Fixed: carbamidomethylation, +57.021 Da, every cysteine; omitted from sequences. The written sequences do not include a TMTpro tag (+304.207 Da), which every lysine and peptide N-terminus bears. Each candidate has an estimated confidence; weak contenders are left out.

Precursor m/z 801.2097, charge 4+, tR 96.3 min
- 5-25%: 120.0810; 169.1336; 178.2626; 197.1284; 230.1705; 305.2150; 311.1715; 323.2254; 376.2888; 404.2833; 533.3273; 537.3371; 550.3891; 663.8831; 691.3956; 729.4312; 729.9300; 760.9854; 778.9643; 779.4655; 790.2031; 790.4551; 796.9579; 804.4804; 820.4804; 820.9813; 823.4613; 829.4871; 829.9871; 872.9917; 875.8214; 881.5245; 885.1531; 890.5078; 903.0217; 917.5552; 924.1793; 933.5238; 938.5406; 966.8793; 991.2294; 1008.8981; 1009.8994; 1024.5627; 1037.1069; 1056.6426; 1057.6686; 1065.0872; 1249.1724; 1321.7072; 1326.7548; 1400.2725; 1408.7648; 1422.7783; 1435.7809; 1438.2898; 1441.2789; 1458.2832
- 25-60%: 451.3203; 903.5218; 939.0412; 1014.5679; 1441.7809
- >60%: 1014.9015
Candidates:
1. VETGILRPGMVVTFAPVNITTEVK with a sodium ion in place of a proton (+21.982 Da); the site is not settled	probable, 90%
Protein match: Elongation factor 1-alpha 2 (Eef1a2, P62631); Species: Mus musculus; Neutral mass: 3200.810 Da
Peak identities:
- y1, 451.3203
- y2, 550.3891
- y9, 1326.7548
- y9²⁺, 663.8831
- y12²⁺, 823.4613
- y13²⁺, 872.9917
- y17²⁺, 1065.0872
- y22³⁺, 890.5078
- y23³⁺, 933.5238
- b1, 404.2833
- b2, 533.3273
- b4, 691.3956
- b5, 804.4804
- b7²⁺, 537.3371
- b11²⁺, 729.4312
- b12²⁺, 778.9643
- b13²⁺, 829.4871
- b14²⁺, 903.0217
- b15²⁺, 938.5406
- b7-NH3, 1056.6426
- b13-H2O²⁺, 820.4804
- b13-NH3²⁺, 820.9813
- a1, 376.2888
- precursor-NH3⁴⁺, 796.9579
- int PVN, 311.1715
- Imm-F, 120.0810
- intact tag, 305.2150
- b11²⁺ M+1, 729.9300
- b12²⁺ M+1, 779.4655
- b13²⁺ M+1, 829.9871

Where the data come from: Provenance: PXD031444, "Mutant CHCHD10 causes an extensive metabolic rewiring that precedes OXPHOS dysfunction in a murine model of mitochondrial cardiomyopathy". Taxon: Mus musculus. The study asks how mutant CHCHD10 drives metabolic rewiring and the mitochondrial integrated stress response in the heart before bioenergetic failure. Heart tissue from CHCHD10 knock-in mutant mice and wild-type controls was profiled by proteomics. Digestion enzyme: trypsin. Instrument: Orbitrap Fusion Lumos (fragmentation by HCD).